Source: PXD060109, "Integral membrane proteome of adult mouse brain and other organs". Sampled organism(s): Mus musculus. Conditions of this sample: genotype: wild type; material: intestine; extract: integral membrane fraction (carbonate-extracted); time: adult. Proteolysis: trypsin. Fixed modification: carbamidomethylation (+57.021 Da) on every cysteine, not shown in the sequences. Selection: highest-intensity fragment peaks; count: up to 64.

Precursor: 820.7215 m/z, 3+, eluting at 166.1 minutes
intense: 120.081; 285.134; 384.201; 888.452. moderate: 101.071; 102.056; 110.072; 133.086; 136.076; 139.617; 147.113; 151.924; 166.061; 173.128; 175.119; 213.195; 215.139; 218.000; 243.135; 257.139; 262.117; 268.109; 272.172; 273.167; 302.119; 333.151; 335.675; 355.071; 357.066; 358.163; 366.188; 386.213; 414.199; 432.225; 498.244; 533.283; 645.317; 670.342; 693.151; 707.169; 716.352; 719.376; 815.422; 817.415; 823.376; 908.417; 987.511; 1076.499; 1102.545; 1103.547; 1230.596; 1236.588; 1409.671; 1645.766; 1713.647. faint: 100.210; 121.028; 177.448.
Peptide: FHVNFAVGQDDGADVAFHFNPR
Assignment confidence: 99%
Next best: -
Chemical formula: C112H154N32O32
Calculated mass: 2459.1407 Da
Intensity explained: 62%
Cleavages seen: 16 of 21
Observed mass: 2459.143 Da
Residues the ladder does not order: F1-H2, G8-D11, G12-A13
Labelled peaks:
y1: 175.119
y2: 272.172
y3: 386.213
y4: 533.283
y5: 670.342
y5++: 335.675
y6: 817.415
y7: 888.452
y8: 987.511
y9: 1102.545
y11: 1230.596
y15: 1645.766
y15++: 823.376
y17++: 908.417
b2: 285.134
b3: 384.201
b4: 498.244
b5: 645.317
b6: 716.352
b7: 815.422
b3-H2O: 366.188
a2: 257.139
int. NF: 262.117
int. VNFA: 432.225
imm(Q): 101.071
imm(H): 110.072
imm(F): 120.081
y9 isotope: 1103.547